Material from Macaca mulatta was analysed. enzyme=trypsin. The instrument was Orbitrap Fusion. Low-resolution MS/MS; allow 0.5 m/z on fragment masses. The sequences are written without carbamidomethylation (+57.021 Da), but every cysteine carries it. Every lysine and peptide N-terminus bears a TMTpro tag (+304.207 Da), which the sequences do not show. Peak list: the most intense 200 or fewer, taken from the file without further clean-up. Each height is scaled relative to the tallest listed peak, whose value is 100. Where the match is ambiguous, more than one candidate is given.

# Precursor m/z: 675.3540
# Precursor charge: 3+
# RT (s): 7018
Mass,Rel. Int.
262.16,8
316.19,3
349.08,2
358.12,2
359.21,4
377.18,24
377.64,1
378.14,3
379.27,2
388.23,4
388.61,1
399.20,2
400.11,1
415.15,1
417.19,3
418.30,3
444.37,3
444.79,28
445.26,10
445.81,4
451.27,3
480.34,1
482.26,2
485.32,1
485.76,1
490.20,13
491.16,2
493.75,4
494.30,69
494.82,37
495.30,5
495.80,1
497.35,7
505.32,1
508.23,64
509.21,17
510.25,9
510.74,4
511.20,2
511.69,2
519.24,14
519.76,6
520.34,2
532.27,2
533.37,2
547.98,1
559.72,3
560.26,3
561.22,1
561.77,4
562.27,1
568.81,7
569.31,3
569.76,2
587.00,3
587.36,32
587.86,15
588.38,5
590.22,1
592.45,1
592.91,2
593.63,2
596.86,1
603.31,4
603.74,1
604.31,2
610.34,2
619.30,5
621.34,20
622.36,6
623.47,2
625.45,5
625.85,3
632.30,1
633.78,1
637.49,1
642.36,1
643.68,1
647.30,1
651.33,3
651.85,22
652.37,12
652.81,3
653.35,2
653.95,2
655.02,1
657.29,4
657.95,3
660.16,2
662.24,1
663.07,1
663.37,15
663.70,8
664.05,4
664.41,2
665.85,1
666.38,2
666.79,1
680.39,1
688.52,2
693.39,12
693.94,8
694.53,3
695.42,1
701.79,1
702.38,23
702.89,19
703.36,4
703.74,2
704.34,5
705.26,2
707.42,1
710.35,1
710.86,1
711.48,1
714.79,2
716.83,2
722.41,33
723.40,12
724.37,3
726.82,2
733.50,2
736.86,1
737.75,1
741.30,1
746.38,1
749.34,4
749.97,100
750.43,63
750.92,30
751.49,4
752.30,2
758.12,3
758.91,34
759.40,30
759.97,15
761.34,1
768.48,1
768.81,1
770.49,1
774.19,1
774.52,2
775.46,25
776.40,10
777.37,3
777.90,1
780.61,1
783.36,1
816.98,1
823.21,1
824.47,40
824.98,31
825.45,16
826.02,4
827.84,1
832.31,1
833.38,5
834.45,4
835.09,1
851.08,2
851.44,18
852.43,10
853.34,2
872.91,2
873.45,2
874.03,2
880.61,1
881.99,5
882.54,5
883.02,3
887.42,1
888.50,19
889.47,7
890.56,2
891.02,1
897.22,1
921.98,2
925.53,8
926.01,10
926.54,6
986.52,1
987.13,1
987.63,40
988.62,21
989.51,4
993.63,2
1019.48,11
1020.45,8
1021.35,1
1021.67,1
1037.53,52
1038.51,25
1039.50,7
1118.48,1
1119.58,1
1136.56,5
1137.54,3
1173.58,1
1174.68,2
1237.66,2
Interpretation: LDGGQLVWETLMDSR [very strong]
Calculated mass: 2023.0369 Da; Precursor error: +1.6 ppm; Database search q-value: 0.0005; Observed mass: 2023.040 Da; Residues the ladder does not order: L1-D2, G3-Q5
Interpreted peaks: 262.16 = y(2), 377.18 = y(3), 508.23 = y(4), 621.34 = y(5), 722.41 = y(6), 851.44 = y(7), 1037.53 = y(8), 519.24 = y(8) 2+, 1136.56 = y(9), 568.81 = y(9) 2+, 625.45 = y(10) 2+, 533.37 = b(2), 775.46 = b(5), 888.50 = b(6), 444.79 = b(6) 2+, 987.63 = b(7), 494.30 = b(7) 2+, 587.36 = b(8) 2+, 651.85 = b(9) 2+, 702.38 = b(10) 2+, 758.91 = b(11) 2+, 824.47 = b(12) 2+, 881.99 = b(13) 2+, 925.53 = b(14) 2+, 359.21 = y(3)-H2O, 490.20 = y(4)-H2O, 603.31 = y(5)-H2O, 704.34 = y(6)-H2O, 1019.48 = y(8)-H2O, 693.39 = b(10)-H2O 2+, 749.97 = b(11)-H2O 2+, 491.16 = y(4)-H2O isotope, 509.21 = y(4) isotope, 622.36 = y(5) isotope, 705.26 = y(6)-H2O isotope, 723.40 = y(6) isotope, 776.40 = b(5) isotope, 852.43 = y(7) isotope, 889.47 = b(6) isotope, 988.62 = b(7) isotope, 1020.45 = y(8)-H2O isotope, 1038.51 = y(8) isotope, 1137.54 = y(9) isotope